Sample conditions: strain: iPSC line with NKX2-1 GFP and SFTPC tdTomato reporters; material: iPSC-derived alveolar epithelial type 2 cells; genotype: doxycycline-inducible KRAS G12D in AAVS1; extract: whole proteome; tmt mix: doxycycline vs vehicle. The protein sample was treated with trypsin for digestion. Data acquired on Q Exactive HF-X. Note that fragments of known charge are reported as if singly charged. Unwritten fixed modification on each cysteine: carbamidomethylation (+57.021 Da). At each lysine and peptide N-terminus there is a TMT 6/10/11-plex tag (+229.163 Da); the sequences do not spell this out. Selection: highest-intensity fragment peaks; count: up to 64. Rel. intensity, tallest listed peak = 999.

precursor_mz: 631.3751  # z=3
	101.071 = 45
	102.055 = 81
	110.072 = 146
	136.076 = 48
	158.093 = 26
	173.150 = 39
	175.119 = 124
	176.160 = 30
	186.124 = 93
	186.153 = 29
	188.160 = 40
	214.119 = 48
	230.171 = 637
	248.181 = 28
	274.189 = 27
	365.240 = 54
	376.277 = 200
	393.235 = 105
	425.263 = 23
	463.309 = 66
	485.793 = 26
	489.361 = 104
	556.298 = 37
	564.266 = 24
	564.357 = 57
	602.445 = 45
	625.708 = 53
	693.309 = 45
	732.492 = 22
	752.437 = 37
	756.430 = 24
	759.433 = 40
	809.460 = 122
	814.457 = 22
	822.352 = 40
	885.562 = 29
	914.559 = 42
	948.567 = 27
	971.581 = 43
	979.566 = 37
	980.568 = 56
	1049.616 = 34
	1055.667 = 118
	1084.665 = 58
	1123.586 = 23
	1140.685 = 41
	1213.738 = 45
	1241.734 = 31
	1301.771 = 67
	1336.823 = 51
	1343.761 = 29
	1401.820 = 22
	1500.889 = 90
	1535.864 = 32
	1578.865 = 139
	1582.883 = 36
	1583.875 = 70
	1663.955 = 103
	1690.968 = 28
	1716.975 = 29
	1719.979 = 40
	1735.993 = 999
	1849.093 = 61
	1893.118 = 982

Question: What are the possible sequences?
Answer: YYKGLGTSTSK - confident, 99%

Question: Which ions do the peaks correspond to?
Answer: 136.08 (Y immonium), 230.17 (tag ion), 365.24 (a1), 376.28 (y1), 393.24 (b1), 463.31 (y2), 485.79 (b4²⁺), 556.30 (b2), 564.36 (y3), 752.44 (y5), 809.46 (y6), 885.56 (a3), 979.57 (y8), 1140.69 (b6), 1213.74 (a7), 1241.73 (b7), 1336.82 (y9)

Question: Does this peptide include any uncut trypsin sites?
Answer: Count: 1. Location: after K3.

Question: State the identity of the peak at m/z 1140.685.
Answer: At m/z 1140.685 the ion is b6, which denotes the first 6 residues (YYKGLG), charge 1+.

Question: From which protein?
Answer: DNA topoisomerase 2-alpha (TOP2A, P11388), residues 612 to 622.

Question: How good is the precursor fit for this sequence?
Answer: The m/z calculates to 631.3747, so the error is +0.6 ppm.